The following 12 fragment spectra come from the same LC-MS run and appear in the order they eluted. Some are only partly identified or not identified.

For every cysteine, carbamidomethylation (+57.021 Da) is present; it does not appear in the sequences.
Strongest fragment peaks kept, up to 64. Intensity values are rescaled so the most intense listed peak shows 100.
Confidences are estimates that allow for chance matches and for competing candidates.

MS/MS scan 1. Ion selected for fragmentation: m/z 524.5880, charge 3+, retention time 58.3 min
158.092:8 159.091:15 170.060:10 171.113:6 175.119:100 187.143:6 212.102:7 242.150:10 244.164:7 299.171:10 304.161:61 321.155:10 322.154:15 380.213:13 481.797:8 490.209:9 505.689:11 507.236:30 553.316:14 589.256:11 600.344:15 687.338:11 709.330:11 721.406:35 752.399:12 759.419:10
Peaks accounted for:
- 158.092: y1-NH3
- 171.113: GL internal
- 175.119: y1
- 242.150: b2
- 299.171: b3
- 304.161: y2
- 589.256: y5-CH4SO
Peptide candidates:
1) LQGLIQEHM(+15.99)SDER, 40%
Observed mass: 1570.742 Da

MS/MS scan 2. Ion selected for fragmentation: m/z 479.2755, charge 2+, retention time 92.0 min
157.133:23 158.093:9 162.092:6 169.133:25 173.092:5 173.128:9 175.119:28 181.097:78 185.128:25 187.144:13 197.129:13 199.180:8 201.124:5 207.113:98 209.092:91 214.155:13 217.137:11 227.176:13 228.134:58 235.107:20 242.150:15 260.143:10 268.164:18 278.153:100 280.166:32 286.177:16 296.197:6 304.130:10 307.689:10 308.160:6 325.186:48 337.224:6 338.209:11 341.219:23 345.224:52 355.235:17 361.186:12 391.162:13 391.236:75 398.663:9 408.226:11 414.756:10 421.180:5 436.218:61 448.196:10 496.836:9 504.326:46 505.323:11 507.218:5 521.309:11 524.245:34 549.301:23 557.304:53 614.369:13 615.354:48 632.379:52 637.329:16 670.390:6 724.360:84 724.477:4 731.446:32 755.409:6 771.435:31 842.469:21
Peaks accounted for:
- 209.092: b2-H2O
- 260.143: y2-H2O
- 278.153: y2
- 308.160: b3-H2O
- 325.186: PVQ internal
- 341.219: VQI internal
- 355.235: QIL internal
- 391.236: y3
- 414.756: y7++
- 436.218: b4-H2O
- 504.326: y4
- 549.301: b5-H2O
- 615.354: y5-NH3
- 632.379: y5
- 731.446: y6
Peptide candidates:
1) EPVQILMK, 98%
Chemical formula: C43H76N10O12S
Monoisotopic mass: 956.5365 Da
Explained intensity: 39%
Observed mass: 956.536 Da

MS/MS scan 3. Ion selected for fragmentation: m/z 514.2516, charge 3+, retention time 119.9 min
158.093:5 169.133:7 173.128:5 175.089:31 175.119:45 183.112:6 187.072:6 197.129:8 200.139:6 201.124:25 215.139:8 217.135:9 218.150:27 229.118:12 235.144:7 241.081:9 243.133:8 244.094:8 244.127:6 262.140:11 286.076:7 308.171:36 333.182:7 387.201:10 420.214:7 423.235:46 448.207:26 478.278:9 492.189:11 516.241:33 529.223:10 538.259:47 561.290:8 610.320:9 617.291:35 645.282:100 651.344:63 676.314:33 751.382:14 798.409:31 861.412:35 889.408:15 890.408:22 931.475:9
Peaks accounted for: no assignments
Peptide candidates: unidentified
Observed mass: 1539.733 Da

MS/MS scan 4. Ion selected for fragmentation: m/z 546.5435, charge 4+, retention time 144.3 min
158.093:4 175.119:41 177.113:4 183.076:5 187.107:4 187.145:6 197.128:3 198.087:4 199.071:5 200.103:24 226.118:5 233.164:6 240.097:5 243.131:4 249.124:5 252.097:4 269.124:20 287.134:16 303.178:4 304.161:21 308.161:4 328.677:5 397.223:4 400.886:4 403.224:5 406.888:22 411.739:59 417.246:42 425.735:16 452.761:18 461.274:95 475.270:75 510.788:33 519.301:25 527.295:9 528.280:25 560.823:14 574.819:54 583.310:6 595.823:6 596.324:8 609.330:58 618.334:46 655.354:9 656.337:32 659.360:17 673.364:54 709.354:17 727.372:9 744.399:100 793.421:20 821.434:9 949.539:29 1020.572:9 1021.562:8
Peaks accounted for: no assignments
Peptide candidates: unidentified
Observed mass: 2182.145 Da

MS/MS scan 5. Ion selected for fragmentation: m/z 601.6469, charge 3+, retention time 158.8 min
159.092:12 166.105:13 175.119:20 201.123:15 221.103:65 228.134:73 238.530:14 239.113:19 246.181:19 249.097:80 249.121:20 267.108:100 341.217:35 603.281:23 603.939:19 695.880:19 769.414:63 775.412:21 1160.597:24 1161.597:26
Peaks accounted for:
- 175.119: y1
- 228.134: b2
- 341.217: b3
- 1160.597: y10
- 1161.597: y10 M+1
Peptide candidates:
1) NIISSGATTASTYLTFR, 75%
Observed mass: 1801.919 Da

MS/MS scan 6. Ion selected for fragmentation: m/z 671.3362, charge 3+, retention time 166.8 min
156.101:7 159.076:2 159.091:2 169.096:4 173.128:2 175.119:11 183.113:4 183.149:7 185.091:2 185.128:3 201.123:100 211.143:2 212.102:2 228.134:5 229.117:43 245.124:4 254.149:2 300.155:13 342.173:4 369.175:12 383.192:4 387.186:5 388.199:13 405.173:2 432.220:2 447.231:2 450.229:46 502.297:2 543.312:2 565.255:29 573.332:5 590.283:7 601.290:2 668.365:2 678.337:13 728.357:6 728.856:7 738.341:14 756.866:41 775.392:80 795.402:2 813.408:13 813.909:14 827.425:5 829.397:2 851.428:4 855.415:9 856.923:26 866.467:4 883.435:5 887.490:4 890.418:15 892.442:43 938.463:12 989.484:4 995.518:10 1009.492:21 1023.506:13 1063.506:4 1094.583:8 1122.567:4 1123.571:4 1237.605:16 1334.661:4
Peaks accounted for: no assignments
Peptide candidates: none found
Observed mass: 2010.987 Da

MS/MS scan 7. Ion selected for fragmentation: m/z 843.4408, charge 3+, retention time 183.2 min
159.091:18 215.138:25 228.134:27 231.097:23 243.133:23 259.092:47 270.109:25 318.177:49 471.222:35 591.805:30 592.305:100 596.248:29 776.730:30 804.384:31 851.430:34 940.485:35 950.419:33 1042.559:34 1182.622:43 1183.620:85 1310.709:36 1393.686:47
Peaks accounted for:
- 159.091: Imm-W
- 318.177: y3
- 591.805: b10++
- 940.485: b8
- 950.419: y8
Peptide candidates:
1) IADRIEQNLELLAVTETWDNGK, 60%
Observed mass: 2527.301 Da

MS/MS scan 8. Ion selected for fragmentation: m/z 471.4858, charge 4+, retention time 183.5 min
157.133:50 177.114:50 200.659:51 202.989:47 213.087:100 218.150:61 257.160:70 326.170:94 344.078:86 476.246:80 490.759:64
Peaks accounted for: no assignments
Peptide candidates: unidentified
Observed mass: 1881.914 Da

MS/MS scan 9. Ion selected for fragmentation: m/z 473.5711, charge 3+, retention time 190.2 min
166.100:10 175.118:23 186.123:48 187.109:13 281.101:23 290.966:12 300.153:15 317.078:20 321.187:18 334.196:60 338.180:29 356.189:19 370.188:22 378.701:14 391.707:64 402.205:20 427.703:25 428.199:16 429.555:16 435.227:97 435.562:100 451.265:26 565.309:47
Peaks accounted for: no assignments
Peptide candidates: none found
Observed mass: 1417.691 Da

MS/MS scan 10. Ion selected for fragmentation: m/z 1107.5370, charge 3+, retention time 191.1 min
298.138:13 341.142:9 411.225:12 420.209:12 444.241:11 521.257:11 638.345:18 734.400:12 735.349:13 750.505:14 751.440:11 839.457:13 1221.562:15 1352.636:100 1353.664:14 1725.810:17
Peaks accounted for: no assignments
Peptide candidates: unidentified
Observed mass: 3319.589 Da

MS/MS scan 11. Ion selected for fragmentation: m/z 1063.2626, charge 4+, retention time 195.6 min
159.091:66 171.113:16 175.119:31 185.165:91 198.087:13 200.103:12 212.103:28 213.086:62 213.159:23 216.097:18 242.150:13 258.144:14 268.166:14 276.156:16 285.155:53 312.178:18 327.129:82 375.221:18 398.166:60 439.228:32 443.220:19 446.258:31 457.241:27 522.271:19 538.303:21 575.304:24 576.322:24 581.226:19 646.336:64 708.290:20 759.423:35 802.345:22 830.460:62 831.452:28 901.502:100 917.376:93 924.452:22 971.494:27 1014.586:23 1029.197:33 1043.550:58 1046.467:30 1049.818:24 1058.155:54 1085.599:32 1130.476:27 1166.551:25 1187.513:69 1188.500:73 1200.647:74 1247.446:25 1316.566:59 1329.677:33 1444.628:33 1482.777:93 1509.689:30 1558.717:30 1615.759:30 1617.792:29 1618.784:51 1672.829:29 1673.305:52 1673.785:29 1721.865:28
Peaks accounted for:
- 159.091: Imm-W
- 175.119: y1
- 185.165: a2
- 213.159: b2
- 258.144: VAS internal
- 268.166: PAV internal
- 312.178: y2
- 327.129: PDN internal
- 398.166: PDNA internal
- 443.220: y3
- 802.345: y6
- 917.376: y7
- 1130.476: y9
- 1187.513: y10
- 1444.628: y12
- 1617.792: b29++
Peptide candidates:
1) VLPDNAQAVIDVASWNRPAVFDWLQEQGNVDETEMHR, 90%
Chemical formula: C186H281N53O60S
Monoisotopic mass: 4249.0287 Da
Explained intensity: 29%
Observed mass: 4249.021 Da

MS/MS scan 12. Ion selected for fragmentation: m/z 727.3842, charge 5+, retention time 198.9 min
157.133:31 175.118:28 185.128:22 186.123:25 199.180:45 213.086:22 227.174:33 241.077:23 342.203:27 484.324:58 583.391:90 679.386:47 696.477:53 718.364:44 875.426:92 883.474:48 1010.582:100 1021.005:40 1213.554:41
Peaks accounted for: no assignments
Peptide candidates: unassigned
Observed mass: 3631.885 Da

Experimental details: Sample source (organism): Pseudomonas aeruginosa PAO1. Sample details: material: cells; medium: M9 minimal medium; time: 16 h (mid-log phase). Proteolytic enzyme: trypsin. The instrument was Q Exactive.